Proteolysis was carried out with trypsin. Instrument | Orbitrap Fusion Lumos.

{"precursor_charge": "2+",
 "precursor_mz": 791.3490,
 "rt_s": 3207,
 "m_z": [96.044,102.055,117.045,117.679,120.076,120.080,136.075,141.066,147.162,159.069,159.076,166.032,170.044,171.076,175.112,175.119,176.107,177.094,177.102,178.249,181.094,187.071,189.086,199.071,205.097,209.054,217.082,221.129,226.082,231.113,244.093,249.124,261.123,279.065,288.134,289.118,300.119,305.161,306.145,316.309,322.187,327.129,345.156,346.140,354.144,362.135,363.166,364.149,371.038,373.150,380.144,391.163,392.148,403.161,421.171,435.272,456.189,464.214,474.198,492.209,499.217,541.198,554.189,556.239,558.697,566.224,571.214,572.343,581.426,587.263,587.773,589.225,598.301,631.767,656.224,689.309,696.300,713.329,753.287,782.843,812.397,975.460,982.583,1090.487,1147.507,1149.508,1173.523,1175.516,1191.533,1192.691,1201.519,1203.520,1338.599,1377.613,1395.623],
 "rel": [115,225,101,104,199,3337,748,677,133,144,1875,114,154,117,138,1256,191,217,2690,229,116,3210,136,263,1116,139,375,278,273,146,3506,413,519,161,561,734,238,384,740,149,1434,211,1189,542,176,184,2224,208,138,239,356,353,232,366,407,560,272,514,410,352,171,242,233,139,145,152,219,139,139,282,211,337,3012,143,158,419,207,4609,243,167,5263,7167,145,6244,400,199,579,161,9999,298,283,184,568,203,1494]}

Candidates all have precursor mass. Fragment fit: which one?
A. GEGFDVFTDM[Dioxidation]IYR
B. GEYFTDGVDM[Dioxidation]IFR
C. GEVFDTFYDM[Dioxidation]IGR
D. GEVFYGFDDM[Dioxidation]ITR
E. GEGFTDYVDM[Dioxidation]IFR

Answer E: GEGFTDYVDM[Dioxidation]IFR. Ion types: b and y; matched: 7 for A, 8 for B, 4 for C, 4 for D and 15 for E.

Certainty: very likely
Fragment ions: 175.119 y1 +R, 322.187 y2 +F, 435.272 y3 +I, 598.301 y4 +M[Dioxidation], 713.329 y5 +D, 812.397 y6 +V, 975.460 y7 +Y, 1090.487 y8 +D, 1191.533 y9 +T, 1338.599 y10 +F, 1395.623 y11 +G, 187.071 b2 +GE, 244.093 b3 +G, 391.163 b4 +F, 492.209 b5 +T, 305.161 y2-NH3, 696.300 y5-NH3, 1173.523 y9-H2O, 587.263 y9-H2O^2+, 1377.613 y11-H2O, 689.309 y11-H2O^2+, 226.082 b3-H2O, 373.150 b4-H2O, 474.198 b5-H2O, 589.225 b6-H2O, 159.076 a2, 363.166 a4, 464.214 a5, 177.102 GF-CO internal, 189.086 TD-CO internal, 199.071 TD-H2O internal, 205.097 GF internal, 217.082 TD internal, 221.129 FT-CO internal, 231.113 FT-H2O internal, 249.124 FT internal, 279.065 DM[Dioxidation] internal, 288.134 GFT-H2O internal, 306.145 GFT internal, 346.140 FTD-H2O internal, 362.135 TDY-H2O internal, 364.149 FTD internal, 380.144 TDY internal, 392.148 DM[Dioxidation]I internal, 421.171 GFTD internal, 541.198 YVDM[Dioxidation] internal, 102.055 imm E, 120.080 imm F, 136.075 imm Y